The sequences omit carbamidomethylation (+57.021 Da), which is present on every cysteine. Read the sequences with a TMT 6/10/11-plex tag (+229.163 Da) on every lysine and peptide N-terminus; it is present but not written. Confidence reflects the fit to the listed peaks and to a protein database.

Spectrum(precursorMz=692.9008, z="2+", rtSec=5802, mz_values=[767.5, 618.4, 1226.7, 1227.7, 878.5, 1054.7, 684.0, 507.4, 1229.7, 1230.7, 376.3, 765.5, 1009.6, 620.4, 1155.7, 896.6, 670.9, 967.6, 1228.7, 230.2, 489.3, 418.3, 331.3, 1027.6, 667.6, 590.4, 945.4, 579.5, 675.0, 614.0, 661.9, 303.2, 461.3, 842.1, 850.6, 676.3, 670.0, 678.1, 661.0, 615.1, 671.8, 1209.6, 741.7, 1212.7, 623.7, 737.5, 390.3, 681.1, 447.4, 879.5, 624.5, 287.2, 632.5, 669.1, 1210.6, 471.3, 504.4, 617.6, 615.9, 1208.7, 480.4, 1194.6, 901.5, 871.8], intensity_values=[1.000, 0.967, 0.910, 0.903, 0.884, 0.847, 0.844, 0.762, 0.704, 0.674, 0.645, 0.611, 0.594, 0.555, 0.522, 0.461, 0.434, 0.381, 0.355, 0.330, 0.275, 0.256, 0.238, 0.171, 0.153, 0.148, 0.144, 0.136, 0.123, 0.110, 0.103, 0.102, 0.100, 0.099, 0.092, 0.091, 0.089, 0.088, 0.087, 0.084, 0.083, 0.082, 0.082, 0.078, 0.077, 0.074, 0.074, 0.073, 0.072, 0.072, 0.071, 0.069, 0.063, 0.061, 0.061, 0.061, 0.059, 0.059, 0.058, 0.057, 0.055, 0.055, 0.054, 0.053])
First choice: TSAEFLMK
Conf.: 0.99
Mods: only the fixed ones; Elemental formula: C57[13C]8H107N11[15N]2O17S; Calculated mass: 1383.7838 Da; Share of listed intensity explained: 56%; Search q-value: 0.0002; Source protein: SHC SH2 domain-binding protein 1 (SHCBP1, Q8NEM2); Protein positions: 473-480; Neutral mass: 1383.787 Da; Order not fixed by the main ion series: none
Annotated peaks: 303.2: a1; 331.3: b1; 376.3: y1; 390.3: a2; 418.3: b2; 461.3: a3; 471.3: b3-H2O; 489.3: b3; 507.4: y2; 590.4: a4; 618.4: b4; 620.4: y3; 684.0: parent-H2O++; 737.5: a5; 765.5: b5; 767.5: y4; 850.6: a6; 878.5: b6; 896.6: y5; 967.6: y6; 1009.6: b7; 1054.7: y7

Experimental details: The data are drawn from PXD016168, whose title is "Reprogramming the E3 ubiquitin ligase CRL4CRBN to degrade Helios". The sample is from Homo sapiens. The sample: run type: fraction series; strain: Jurkat; material: cells; health: T-cell acute lymphoblastic leukemia cell line; time: 4 hours; tmt channels: vehicle (DMSO) x3, ALV1 1 µM, ALV2 1 µM; fraction: 9. The protease here was trypsin. The mass spectrometer used was Orbitrap Fusion Lumos, with CID as the fragmentation method. Fragment tolerance: 0.5 m/z.